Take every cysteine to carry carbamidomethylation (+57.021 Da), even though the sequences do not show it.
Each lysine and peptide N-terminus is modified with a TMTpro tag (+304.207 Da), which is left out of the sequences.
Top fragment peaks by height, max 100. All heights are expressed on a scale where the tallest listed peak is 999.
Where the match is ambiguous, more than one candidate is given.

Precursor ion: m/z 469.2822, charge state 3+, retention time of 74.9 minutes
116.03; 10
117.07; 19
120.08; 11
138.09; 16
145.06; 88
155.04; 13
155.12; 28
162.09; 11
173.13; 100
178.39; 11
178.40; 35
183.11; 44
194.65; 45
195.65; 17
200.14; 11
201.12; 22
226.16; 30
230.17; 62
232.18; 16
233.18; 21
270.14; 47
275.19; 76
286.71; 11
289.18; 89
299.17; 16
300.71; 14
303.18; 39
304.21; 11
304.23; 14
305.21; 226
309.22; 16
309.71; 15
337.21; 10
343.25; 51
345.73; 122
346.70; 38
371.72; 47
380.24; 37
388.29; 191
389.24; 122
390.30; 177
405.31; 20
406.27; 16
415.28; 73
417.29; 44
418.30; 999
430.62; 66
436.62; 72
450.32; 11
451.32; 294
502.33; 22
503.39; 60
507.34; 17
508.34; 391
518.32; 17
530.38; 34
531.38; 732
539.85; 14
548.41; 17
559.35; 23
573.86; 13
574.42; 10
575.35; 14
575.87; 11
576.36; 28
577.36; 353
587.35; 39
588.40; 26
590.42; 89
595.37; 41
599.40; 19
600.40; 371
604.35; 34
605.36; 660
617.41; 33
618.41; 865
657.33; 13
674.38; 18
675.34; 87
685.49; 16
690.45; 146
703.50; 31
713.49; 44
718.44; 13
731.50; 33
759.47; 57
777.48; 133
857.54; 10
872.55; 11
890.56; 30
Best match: LLSIS(ph)GK
Match probability: 70%
Runners-up: LLSLS(ph)GK - 25%
I/L variants: identical fragment masses.
Fragment assignments under the best match: 418.30 is b1, 618.41 is b3, 531.38 is b2, 508.34 is y2, 600.40 is b3-H2O, 577.36 is y3-H3PO4, 451.32 is y1, 305.21 is intact tag, 390.30 is a1, 690.45 is y4-H3PO4, 777.48 is y5-H3PO4, 345.73 is y4-H3PO4 2+, 389.24 is y5-H3PO4 2+, 173.13 is internal LS-CO, 289.18 is y3-H3PO4 2+, 590.42 is a3, 675.34 is y3, 436.62 is precursor-H3PO4 3+, 503.39 is a2, 713.49 is b4-H2O, 183.11 is internal LS-H2O, 731.50 is b4, 703.50 is a4, 890.56 is y6-H3PO4, 226.16 is y1 2+, 201.12 is internal LS, 657.33 is y3-H2O, 857.54 is b6-H3PO4

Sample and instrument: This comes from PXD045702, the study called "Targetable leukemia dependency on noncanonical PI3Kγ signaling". Species of origin: Homo sapiens. Experimental condition: extract: phosphopeptide enrichment (Fe-NTA). The digestion used trypsin. MS/MS on Orbitrap Fusion Lumos, fragmentation by HCD.